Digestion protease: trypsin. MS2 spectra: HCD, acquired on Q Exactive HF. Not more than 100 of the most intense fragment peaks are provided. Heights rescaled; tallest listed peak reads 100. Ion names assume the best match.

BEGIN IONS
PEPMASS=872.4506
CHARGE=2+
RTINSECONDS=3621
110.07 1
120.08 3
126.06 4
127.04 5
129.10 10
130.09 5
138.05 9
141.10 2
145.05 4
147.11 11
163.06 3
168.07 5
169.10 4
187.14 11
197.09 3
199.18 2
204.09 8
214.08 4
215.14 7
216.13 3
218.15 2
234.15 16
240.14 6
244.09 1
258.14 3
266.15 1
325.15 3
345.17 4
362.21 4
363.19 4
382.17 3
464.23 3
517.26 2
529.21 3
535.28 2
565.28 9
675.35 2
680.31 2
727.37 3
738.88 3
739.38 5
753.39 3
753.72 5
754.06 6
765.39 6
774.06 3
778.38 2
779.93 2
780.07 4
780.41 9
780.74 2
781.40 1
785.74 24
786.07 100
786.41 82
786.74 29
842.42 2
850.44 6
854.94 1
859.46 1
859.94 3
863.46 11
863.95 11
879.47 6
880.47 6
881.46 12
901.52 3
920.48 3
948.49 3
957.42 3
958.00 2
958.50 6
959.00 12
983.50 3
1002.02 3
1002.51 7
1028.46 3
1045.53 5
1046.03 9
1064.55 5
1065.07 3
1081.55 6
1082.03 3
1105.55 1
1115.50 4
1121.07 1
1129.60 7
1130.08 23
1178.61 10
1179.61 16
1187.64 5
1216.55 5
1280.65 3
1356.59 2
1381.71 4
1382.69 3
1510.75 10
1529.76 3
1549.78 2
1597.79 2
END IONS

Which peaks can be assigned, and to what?
234.15 -> y2, 1179.61 -> b10, 187.14 -> a2, 147.11 -> y1, 1510.75 -> b13, 129.10 -> y1-H2O, 565.28 -> y5, 215.14 -> b2, 765.39 -> y13²⁺, 130.09 -> y1-NH3, 362.21 -> b3, 363.19 -> y3, 1381.71 -> b12, 345.17 -> y3-H2O, 1382.69 -> y12, 957.42 -> y8, 120.08 -> imm(F), 216.13 -> y2-H2O, 464.23 -> y4, 901.52 -> b8, 1529.76 -> y13, 1280.65 -> b11, 1597.79 -> b14, 680.31 -> y6

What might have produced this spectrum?
#1 TLFVARVNYDTTESK, confident, 99%

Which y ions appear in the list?
y1, y2, y3, y4, y5, y6, y8, y12 and y13.

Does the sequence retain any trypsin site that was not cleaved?
Total missed: 1 (after R6).